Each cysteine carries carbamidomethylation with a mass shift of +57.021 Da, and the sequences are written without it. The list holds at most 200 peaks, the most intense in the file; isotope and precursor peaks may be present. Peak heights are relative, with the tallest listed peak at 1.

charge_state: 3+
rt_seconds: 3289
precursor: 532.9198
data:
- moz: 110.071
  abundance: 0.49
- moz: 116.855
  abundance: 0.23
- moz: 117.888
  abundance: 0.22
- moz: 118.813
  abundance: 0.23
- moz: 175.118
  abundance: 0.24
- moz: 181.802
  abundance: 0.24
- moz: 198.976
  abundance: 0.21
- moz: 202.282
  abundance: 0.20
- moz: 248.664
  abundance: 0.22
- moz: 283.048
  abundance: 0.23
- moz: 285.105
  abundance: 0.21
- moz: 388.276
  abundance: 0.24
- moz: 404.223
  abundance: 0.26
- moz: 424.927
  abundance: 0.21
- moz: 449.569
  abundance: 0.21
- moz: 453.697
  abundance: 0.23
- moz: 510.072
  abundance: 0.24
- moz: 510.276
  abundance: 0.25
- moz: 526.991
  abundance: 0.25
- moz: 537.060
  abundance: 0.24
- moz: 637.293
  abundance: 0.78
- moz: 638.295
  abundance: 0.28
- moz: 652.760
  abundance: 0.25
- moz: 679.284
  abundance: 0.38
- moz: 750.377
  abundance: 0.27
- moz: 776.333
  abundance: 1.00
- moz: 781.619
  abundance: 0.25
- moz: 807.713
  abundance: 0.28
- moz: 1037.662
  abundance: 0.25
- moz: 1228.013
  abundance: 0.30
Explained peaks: 175.12: y1; 404.22: y3; 679.28: y5; 776.33: y6; 637.29: b6; 750.38: b7; 110.07: imm H; 638.30: b6 iso1
Peptide: HVDIGDLAPCDTQR
Est. probability: 90%
Competing matches: none close
Intensity explained: 42%
Backbone bonds with an ion: 6 of 13
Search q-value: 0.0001
Source protein: malate synthase (ugl, A0A671VCU3)
Organism: Sparus aurata

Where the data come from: Species: Sparus aurata. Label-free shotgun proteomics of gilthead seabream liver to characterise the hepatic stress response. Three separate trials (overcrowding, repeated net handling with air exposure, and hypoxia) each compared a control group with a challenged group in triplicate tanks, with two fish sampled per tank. Conditions of this sample: material: liver; trial: net handling; time: 45 days. Peptides were generated by digestion with trypsin. Acquisition was done on Q Exactive.